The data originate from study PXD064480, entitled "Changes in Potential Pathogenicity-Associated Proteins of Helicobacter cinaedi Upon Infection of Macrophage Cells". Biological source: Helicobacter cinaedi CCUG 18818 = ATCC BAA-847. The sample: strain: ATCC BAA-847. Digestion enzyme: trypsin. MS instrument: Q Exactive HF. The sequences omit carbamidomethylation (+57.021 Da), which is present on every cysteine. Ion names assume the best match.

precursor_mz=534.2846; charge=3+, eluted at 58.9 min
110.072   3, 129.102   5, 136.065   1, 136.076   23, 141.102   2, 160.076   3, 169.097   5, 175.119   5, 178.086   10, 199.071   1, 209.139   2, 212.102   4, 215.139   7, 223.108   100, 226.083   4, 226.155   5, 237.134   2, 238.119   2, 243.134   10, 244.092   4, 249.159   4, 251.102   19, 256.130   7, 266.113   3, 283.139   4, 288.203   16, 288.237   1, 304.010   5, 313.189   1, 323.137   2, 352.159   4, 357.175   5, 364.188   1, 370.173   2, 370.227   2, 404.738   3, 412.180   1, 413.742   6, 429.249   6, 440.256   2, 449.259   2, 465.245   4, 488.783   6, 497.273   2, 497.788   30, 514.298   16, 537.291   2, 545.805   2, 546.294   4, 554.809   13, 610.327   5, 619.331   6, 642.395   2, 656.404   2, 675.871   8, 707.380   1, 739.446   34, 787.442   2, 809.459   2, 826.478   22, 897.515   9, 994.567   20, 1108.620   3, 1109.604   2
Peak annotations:
ion	m/z
y1	175.119
y2	288.203
y4	514.298
y5	642.395
y6	739.446
y6 2+	370.227
y7	826.478
y7 2+	413.742
y8	897.515
y8 2+	449.259
y9	994.567
y9 2+	497.788
y10	1108.620
y10 2+	554.809
y11 2+	619.331
y12 2+	675.871
b2	251.102
b3	364.188
y4-NH3	497.273
y5-NH3 2+	313.189
y7-NH3	809.459
y7-H2O 2+	404.738
y8-H2O 2+	440.256
y9-H2O 2+	488.783
y10-H2O 2+	545.805
y10-NH3 2+	546.294
y11-H2O 2+	610.327
a2	223.108
internal PA-CO	141.102
internal PA	169.097
internal NP	212.102
internal LE-CO	215.139
internal EN-H2O	226.083
internal PK	226.155
internal PAS-H2O	238.119
internal LE	243.134
internal EN	244.092
internal PAS	256.130
internal NPA	283.139
internal LEN	357.175
internal NPAS	370.173
internal ENPA	412.180
imm. Y	136.076
Best match: SYLENPASPKPELR, 0.99
Mods: none | Precursor mass error: +3.9 ppm | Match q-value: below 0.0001 | Protein match: Biotin sulfoxide reductase (bisC, A0AAI8MPH3) | Taxon: Helicobacter cinaedi | Observed mass: 1599.832 Da